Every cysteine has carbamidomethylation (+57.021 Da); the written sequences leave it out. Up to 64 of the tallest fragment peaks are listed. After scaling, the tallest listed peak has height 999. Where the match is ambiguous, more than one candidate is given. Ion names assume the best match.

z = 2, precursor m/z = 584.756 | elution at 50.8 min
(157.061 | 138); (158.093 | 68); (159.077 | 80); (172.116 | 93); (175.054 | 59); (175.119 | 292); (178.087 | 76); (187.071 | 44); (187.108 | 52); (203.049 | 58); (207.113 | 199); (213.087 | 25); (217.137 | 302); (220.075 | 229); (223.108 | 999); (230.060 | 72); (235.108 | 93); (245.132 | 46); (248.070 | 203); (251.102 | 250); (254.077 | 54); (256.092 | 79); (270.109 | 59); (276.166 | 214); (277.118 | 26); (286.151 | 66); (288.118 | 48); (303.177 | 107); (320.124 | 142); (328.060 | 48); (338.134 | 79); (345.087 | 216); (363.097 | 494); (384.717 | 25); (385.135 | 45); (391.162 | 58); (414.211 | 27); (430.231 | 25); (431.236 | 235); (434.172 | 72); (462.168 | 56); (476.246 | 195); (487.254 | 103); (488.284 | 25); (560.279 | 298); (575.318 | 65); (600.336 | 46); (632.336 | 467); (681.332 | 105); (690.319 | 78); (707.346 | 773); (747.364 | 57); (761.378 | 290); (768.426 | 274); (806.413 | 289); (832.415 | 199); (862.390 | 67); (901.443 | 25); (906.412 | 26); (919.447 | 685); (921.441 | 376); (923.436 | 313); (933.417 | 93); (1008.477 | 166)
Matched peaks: 175.119 (y(1) +R), 303.177 (y(2) +Q), 431.236 (y(3) +Q), 560.279 (y(4) +E), 707.346 (y(5) +F), 806.413 (y(6) +V), 921.441 (y(7) +D), 1008.477 (y(8) +S), 248.070 (b(2) +CS), 363.097 (b(3) +D), 462.168 (b(4) +V), 158.093 (y(1)-NH3), 286.151 (y(2)-NH3), 414.211 (y(3)-NH3), 690.319 (y(5)-NH3), 230.060 (b(2)-H2O), 345.087 (b(3)-H2O), 220.075 (a(2)), 434.172 (a(4))
Hits:
1. CSDVFEQQR, 99%
PTMs: only the fixed ones
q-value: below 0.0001
Protein: site-specific DNA-methyltransferase (adenine-specific) (hsdM, Q5LPW6)
Protein's organism: Ruegeria pomeroyi
Precursor neutral mass: 1167.497 Da
Probably mixed in: SYSAEGVAETR/2 at m/z 585.28, with 251.102 (b(2)), 276.166 (y(2)), 338.134 (b(3)), 476.246 (y(4)), 575.318 (y(5)), 632.336 (y(6)), 761.378 (y(7)), 832.415 (y(8)), 919.447 (y(9))

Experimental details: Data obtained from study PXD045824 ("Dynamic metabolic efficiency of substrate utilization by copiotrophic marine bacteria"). Species listed for the study: Alteromonas macleodii and Ruegeria pomeroyi DSS-3. Conditions of this sample: strain: DSS-3; material: cells; medium: acetate. Protein digestion was performed with trypsin. Which instrument? Orbitrap Fusion.